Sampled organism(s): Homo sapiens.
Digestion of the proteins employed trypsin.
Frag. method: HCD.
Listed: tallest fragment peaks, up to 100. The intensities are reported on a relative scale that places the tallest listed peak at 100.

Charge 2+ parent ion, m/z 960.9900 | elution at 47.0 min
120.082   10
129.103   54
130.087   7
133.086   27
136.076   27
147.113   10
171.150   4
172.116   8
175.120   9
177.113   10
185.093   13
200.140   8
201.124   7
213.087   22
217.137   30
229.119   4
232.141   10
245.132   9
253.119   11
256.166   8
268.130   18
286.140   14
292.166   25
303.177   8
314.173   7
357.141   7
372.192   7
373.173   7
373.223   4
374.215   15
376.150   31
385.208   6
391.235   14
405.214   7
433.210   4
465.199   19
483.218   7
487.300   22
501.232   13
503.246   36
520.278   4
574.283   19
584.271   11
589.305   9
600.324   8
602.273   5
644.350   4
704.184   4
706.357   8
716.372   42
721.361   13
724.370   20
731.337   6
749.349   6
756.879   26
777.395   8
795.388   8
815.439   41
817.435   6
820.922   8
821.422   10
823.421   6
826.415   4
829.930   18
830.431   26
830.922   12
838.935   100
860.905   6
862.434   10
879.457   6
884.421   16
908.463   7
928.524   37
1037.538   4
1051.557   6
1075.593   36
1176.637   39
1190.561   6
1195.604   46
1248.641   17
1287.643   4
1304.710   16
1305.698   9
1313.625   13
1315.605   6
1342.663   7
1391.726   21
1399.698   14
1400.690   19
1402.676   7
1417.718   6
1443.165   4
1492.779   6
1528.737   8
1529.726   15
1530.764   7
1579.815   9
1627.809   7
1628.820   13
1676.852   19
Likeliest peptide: MIPSTSQTFLVNDLAAGR 99%
Modified residues: none | Formula: C83H137N23O27S | Precursor error: -6.3 ppm | Intensity explained: 41% | Bond coverage: 15 of 17 | Source protein: Leucine-rich repeat and fibronectin type III domain-containing protein 1 (LRFN1, Q9P244) | Organism: Homo sapiens | Order not fixed by the main ion series: M1-I2, N12-D13
Marked peaks:
  120.082 F immonium
  175.120 y1
  217.137 a2
  232.141 y2
  245.132 b2
  256.166 int(LAA)
  268.130 int(PST-H2O)
  286.140 int(PST)
  303.177 y3
  373.173 int(PSTS)
  374.215 y4
  487.300 y5
  501.232 int(PSTSQ)
  716.372 y7
  815.439 y8
  829.930 y16-H2O++
  830.431 y16-H2O++ isotope
  838.935 y16++
  928.524 y9
  1075.593 y10
  1176.637 y11
  1304.710 y12
  1391.726 y13
  1492.779 y14
  1530.764 b14-NH3
  1579.815 y15
  1676.852 y16